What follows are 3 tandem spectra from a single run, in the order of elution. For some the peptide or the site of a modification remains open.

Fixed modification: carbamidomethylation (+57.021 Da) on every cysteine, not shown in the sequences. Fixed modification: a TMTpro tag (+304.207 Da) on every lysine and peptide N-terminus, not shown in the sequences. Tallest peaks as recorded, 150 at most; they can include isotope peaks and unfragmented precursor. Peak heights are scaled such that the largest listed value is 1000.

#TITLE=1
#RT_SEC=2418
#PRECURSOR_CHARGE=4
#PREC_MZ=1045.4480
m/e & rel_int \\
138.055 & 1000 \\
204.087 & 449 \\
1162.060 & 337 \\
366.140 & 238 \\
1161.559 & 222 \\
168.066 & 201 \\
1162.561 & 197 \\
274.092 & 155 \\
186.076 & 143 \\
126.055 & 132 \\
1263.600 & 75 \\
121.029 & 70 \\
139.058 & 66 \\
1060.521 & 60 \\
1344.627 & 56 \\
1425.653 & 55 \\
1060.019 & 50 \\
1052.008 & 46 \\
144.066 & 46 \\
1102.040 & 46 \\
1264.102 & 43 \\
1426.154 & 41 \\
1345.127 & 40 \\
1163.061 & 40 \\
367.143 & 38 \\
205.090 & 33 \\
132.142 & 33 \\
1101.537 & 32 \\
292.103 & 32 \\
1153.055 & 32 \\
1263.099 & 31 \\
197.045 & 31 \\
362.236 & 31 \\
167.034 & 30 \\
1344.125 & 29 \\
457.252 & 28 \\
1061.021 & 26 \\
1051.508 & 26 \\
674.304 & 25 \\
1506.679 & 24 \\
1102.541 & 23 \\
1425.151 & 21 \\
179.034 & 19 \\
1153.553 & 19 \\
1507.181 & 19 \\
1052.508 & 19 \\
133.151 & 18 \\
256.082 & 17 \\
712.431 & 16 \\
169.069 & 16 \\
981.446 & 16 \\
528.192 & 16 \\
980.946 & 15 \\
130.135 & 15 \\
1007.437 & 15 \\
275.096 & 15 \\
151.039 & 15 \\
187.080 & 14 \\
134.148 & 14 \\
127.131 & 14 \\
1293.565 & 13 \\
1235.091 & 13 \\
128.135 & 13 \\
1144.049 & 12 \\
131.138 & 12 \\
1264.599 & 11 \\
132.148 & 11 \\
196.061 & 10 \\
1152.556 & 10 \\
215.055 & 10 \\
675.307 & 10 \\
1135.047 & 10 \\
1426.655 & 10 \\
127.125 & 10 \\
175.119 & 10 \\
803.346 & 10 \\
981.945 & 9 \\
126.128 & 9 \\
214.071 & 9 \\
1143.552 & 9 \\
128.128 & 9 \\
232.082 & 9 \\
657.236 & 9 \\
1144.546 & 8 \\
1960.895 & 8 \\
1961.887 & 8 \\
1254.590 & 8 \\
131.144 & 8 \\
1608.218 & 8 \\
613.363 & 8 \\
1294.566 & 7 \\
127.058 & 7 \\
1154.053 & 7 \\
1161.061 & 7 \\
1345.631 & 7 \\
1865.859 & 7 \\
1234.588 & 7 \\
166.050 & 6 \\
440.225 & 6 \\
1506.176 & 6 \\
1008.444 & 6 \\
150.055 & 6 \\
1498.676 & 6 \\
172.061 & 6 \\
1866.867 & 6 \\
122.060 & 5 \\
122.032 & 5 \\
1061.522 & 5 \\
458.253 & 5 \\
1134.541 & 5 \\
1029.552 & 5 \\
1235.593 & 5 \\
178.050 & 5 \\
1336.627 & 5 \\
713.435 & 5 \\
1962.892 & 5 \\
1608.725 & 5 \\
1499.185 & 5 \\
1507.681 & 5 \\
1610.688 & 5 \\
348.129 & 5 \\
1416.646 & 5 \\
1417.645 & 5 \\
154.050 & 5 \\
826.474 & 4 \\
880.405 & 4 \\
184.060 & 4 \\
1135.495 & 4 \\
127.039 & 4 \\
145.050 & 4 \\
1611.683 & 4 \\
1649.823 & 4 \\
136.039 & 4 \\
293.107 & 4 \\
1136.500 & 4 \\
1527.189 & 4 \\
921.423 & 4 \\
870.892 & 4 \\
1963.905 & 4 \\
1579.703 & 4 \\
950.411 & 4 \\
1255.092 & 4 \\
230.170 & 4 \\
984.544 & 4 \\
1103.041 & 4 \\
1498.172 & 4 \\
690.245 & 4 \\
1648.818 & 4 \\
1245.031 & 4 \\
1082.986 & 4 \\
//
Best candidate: unassigned

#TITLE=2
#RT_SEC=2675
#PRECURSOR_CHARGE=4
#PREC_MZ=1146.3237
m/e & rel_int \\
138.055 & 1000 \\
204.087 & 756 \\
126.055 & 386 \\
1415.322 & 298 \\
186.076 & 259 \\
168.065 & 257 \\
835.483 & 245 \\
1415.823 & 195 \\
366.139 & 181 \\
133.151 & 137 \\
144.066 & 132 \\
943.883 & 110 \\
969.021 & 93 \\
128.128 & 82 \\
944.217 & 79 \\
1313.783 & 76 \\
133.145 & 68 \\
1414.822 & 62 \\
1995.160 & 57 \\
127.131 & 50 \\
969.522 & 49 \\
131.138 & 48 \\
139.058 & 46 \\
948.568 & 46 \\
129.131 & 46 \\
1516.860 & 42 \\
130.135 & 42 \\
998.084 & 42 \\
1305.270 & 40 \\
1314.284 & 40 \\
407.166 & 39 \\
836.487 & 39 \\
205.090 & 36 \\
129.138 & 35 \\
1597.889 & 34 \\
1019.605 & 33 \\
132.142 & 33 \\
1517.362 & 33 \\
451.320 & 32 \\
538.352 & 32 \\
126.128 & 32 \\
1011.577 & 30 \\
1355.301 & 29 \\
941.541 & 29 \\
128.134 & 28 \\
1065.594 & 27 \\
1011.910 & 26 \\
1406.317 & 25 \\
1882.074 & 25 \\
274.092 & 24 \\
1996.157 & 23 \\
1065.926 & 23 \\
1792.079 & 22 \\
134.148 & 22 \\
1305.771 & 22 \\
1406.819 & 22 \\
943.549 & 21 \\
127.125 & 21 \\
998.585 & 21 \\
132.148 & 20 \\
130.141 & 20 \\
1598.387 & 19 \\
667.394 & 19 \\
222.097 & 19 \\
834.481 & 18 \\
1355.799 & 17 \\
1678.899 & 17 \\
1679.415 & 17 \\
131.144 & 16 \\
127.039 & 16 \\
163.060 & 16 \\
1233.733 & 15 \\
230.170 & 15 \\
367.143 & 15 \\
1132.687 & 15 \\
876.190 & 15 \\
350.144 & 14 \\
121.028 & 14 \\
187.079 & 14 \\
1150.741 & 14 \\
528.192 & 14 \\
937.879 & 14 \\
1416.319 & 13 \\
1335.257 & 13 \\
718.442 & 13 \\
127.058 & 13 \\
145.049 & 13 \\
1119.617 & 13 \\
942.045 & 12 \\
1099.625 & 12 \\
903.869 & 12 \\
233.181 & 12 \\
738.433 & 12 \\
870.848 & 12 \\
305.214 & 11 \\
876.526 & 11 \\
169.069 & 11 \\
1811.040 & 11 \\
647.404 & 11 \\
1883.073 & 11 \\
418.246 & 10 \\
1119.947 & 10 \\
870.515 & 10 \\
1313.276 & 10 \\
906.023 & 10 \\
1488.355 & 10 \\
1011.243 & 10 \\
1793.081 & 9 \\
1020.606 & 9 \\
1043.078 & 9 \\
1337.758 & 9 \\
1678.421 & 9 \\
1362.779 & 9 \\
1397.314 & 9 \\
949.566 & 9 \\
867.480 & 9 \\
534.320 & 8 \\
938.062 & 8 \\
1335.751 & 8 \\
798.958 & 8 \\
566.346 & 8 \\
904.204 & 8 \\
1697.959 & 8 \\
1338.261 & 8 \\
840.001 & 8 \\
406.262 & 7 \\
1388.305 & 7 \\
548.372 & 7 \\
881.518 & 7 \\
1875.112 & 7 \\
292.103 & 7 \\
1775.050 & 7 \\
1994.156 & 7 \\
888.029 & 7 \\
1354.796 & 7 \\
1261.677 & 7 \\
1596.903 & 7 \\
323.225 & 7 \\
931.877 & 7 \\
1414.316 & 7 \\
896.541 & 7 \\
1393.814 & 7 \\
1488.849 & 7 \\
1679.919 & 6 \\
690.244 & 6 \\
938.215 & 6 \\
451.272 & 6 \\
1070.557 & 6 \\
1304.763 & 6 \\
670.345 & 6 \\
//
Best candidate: TQLAKNETLALPAESK carrying about 1956 Da of N-glycan of unsettled composition 0.90
Annotation: 126.128 [reporter] | 127.125 [reporter] | 127.131 [reporter] | 128.128 [reporter] | 128.134 [reporter] | 129.131 [reporter] | 129.138 [reporter] | 130.135 [reporter] | 130.141 [reporter] | 131.138 [reporter] | 131.144 [reporter] | 132.142 [reporter] | 132.148 [reporter] | 133.145 [reporter] | 133.151 [reporter] | 134.148 [reporter] | 138.055 [oxonium HexNAc fragment] | 139.058 [oxonium HexNAc fragment 13C] | 144.066 [oxonium HexNAc fragment] | 168.065 [oxonium HexNAc-2H2O] | 169.069 [oxonium HexNAc-2H2O 13C] | 186.076 [oxonium HexNAc-H2O] | 187.079 [oxonium HexNAc-H2O 13C] | 204.087 [oxonium HexNAc] | 205.090 [oxonium HexNAc 13C] | 305.214 [whole tag] | 366.139 [oxonium HexHexNAc] | 367.143 [oxonium HexHexNAc 13C] | 418.246 [y5++] | 451.320 [y1] | 528.192 [oxonium Hex2HexNAc] | 538.352 [y2] | 647.404 [b3] | 667.394 [y3] | 718.442 [b4] | 738.433 [y4] | 835.483 [y5] | 836.487 [y5 13C] | 876.190 [Y0+++] | 876.526 [Y0+++ 13C] | 943.883 [Y1+++] | 944.217 [Y1+++ 13C] | 948.568 [y6] | 949.566 [y6 13C] | 1011.577 [Y2+++] | 1011.910 [Y2+++ 13C] | 1019.605 [y7] | 1020.606 [y7 13C] | 1065.594 [Y3+++] | 1065.926 [Y3+++ 13C] | 1119.617 [Y4+++] | 1119.947 [Y4+++ 13C] | 1132.687 [y8] | 1150.741 [b5] | 1233.733 [y9] | 1313.783 [Y0++] | 1314.284 [Y0++ 13C] | 1415.322 [Y1++] | 1415.823 [Y1++ 13C] | 1416.319 [Y1++ 13C2] | 1516.860 [Y2++] | 1517.362 [Y2++ 13C] | 1597.889 [Y3++] | 1598.387 [Y3++ 13C] | 1792.079 [b11] | 1793.081 [b11 13C]

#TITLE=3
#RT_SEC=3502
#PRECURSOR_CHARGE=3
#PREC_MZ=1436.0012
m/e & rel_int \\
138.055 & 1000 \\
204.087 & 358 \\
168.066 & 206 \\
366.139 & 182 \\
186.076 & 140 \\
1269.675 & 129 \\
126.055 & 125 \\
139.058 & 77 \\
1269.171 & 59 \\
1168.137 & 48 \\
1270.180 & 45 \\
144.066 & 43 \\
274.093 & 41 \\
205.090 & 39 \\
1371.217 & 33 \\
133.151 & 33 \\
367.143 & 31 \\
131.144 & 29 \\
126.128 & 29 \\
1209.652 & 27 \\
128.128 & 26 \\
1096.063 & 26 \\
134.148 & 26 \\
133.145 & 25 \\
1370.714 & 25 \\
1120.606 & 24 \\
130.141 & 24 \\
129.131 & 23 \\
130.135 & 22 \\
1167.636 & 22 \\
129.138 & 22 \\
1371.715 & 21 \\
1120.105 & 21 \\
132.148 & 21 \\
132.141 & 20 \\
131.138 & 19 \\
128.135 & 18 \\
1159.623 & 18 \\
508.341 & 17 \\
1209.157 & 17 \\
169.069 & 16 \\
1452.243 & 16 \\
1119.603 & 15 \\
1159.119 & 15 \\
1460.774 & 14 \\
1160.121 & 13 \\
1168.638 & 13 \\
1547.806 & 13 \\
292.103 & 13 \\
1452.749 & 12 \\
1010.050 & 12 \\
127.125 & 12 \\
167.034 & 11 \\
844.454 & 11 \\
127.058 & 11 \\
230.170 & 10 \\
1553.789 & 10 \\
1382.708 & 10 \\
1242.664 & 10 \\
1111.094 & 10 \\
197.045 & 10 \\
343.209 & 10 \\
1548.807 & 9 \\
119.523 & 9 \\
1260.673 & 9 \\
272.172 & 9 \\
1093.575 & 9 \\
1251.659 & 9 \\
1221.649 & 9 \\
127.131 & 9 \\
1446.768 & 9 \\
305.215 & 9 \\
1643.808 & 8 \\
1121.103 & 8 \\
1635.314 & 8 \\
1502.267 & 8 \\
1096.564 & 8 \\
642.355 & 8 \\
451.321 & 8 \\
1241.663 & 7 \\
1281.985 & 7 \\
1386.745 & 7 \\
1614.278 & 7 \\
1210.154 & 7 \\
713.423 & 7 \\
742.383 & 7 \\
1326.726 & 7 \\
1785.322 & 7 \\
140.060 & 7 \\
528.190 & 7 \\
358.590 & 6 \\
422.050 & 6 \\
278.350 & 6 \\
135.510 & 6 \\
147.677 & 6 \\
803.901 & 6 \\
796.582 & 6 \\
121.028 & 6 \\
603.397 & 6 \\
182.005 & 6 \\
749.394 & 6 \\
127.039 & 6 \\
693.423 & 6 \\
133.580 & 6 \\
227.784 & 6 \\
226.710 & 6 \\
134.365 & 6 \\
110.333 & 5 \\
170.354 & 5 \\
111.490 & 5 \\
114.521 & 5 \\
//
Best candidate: not identified

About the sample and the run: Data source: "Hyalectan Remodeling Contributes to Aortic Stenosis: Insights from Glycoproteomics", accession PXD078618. This sample is of Homo sapiens origin. Guanidine HCl extracts of valve leaflets; reduction, alkylation, trypsin/LysC digestion, C18 cleanup, TMTpro 16plex labelling, HILIC-Z glycopeptide enrichment into 16 fractions; nanoLC C18 on Orbitrap Ascend with HCD-alt-EThcD. Recorded for this sample: material: aortic valve leaflet; extract: guanidine HCl extract, glycopeptide enriched (HILIC-Z); multiplexed groups: control valve, noncalcified and calcified regions of diseased valve, pooled reference. Protease: trypsin. The peptide ions were fragmented by HCD; the mass spectrometer was Orbitrap Ascend.